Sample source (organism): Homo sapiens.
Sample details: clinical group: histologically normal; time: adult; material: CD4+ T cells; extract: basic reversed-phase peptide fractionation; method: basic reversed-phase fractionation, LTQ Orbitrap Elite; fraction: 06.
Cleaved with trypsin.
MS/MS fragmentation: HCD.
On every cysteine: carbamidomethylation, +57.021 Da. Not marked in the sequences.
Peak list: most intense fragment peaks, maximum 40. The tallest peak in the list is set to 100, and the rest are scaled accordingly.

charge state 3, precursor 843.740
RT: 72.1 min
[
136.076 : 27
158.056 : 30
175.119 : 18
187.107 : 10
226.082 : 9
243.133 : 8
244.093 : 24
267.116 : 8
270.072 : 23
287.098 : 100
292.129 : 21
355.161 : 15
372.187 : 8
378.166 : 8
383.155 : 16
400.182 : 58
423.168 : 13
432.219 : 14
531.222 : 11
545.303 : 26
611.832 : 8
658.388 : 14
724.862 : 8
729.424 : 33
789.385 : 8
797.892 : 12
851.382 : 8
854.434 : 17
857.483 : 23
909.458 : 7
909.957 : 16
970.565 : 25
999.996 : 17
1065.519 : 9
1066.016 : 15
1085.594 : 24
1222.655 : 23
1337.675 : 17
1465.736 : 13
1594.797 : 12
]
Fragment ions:
- y1+ +R, 175.119
- y3+ +QE, 432.219
- y4+ +L, 545.303
- y5+ +I, 658.388
- y6+ +A, 729.424
- y7+ +Q, 857.483
- y8+ +L, 970.565
- y9+ +D, 1085.594
- y10+ +H, 1222.655
- y10++, 611.832
- y11+ +D, 1337.675
- y12+ +Q, 1465.736
- y13++ +E, 797.892
- y14++ +L, 854.434
- y16++ +YQ, 999.996
- y17++ +M, 1065.519
- b1+ +[+43.0058]-N, 158.056
- b2+ +E, 287.098
- b3+ +L, 400.182
- b4+ +M, 531.222
- y12-NH3++, 724.862
- y13-NH3++, 789.385
- y15-H2O++, 909.458
- y15-NH3++, 909.957
- b2-NH3+, 270.072
- b3-NH3+, 383.155
- a3+, 372.187
- EL internal, 243.133
- QD internal, 244.093
- YQ internal, 292.129
- MYQ internal, 423.168
- Imm-Y, 136.076
- y17++ isotope, 1066.016
Peptide call: [+43.0058]-NELMYQLEQDHDLQAILQER 99%
PTMs: carbamylation on the N-terminus
Theoretical neutral mass: 2528.1966 Da
Backbone bonds with an ion: 17 of 19
Protein match: ATP-dependent RNA helicase A (DHX9, Q08211)
Location: 366-385
Residues the ladder does not order: Y5-Q6, Q18-E19